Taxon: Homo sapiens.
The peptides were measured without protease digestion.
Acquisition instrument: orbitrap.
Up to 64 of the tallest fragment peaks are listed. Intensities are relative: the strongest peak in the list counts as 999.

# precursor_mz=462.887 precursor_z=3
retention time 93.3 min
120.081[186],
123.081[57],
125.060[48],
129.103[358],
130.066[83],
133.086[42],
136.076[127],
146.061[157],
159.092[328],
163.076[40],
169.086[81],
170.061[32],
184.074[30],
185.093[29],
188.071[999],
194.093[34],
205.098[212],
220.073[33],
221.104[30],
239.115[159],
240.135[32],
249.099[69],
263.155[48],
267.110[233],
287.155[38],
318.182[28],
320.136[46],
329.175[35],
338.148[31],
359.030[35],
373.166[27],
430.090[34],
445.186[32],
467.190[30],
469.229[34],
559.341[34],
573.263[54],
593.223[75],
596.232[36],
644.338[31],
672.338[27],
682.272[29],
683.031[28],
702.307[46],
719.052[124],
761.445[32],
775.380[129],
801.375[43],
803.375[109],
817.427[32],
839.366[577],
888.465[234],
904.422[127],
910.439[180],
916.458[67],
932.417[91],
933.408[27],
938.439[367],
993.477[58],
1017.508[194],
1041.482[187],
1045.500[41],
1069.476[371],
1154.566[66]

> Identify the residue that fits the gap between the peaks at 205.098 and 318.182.
The two peaks differ by 113.084; this matches leucine or isoleucine (L/I), residue mass 113.084.

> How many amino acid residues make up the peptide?
11 residues.

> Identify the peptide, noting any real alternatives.
HEAEESRVMLW
Match probability: 99%
Other candidates: -

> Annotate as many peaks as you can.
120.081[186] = ?,
123.081[57] = ?,
125.060[48] = ?,
129.103[358] = ?,
130.066[83] = ?,
133.086[42] = ?,
136.076[127] = ?,
146.061[157] = ?,
159.092[328] = Imm-W,
163.076[40] = ?,
169.086[81] = ?,
170.061[32] = ?,
184.074[30] = ?,
185.093[29] = ?,
188.071[999] = ?,
194.093[34] = ?,
205.098[212] = y1+,
220.073[33] = ?,
221.104[30] = ?,
239.115[159] = a2+,
240.135[32] = ?,
249.099[69] = b2-H2O+,
263.155[48] = ?,
267.110[233] = b2+,
287.155[38] = ?,
318.182[28] = y2+,
320.136[46] = b3-H2O+,
329.175[35] = ?,
338.148[31] = b3+,
359.030[35] = ?,
373.166[27] = ?,
430.090[34] = ?,
445.186[32] = ?,
467.190[30] = b4+,
469.229[34] = ?,
559.341[34] = ?,
573.263[54] = ?,
593.223[75] = ?,
596.232[36] = b5+,
644.338[31] = ?,
672.338[27] = ?,
682.272[29] = ?,
683.031[28] = ?,
702.307[46] = ?,
719.052[124] = ?,
761.445[32] = ?,
775.380[129] = ?,
801.375[43] = ?,
803.375[109] = ?,
817.427[32] = ?,
839.366[577] = b7+,
888.465[234] = ?,
904.422[127] = ?,
910.439[180] = a8+,
916.458[67] = ?,
932.417[91] = ?,
933.408[27] = ?,
938.439[367] = b8+,
993.477[58] = ?,
1017.508[194] = ?,
1041.482[187] = a9+,
1045.500[41] = ?,
1069.476[371] = b9+,
1154.566[66] = ?

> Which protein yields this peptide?
Oxysterol-binding protein 1 (OSBP, P22059), residues 671 to 681.

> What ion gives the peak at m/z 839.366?
That's b7+ at m/z 839.366, in other words the first 7 residues (HEAEESR), charge 1+.

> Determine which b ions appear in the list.
b2, b3, b4, b5, b7, b8 and b9.